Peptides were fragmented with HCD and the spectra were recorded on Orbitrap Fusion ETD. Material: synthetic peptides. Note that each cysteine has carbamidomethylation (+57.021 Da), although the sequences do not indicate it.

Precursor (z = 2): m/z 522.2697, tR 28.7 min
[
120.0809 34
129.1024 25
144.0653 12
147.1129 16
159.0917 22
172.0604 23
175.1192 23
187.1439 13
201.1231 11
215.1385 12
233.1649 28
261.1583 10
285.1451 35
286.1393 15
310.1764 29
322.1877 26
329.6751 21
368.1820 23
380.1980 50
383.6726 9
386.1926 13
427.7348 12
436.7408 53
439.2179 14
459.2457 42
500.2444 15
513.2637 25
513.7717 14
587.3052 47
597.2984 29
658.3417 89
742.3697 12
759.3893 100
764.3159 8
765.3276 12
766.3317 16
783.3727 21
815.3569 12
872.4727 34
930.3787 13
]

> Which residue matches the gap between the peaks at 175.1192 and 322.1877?
Observed 147.0685, residue mass 147.0684, matched to phenylalanine (F).

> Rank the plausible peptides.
{"(ac)-ELTAQHFR": "fairly confident"}

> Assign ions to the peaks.
120.08 -> Imm-F; 144.07 -> a1; 172.06 -> b1; 175.12 -> y1; 187.14 -> int. LT-CO; 215.14 -> int. LT; 285.15 -> b2; 322.19 -> y2; 329.68 -> y5^2+; 368.18 -> b3-H2O; 380.20 -> y6^2+; 386.19 -> b3; 427.73 -> y7-H2O^2+; 436.74 -> y7^2+; 439.22 -> b4-H2O; 459.25 -> y3; 513.26 -> p-H2O^2+; 587.31 -> y4; 658.34 -> y5; 742.37 -> y6-NH3; 759.39 -> y6; 872.47 -> y7

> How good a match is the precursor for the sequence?
The theoretical value, m/z 522.2671, yields a relative error of +5.0 ppm.

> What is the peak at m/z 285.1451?
What appears at m/z 285.1451 is b2, namely the first 2 residues (EL), charge 1+.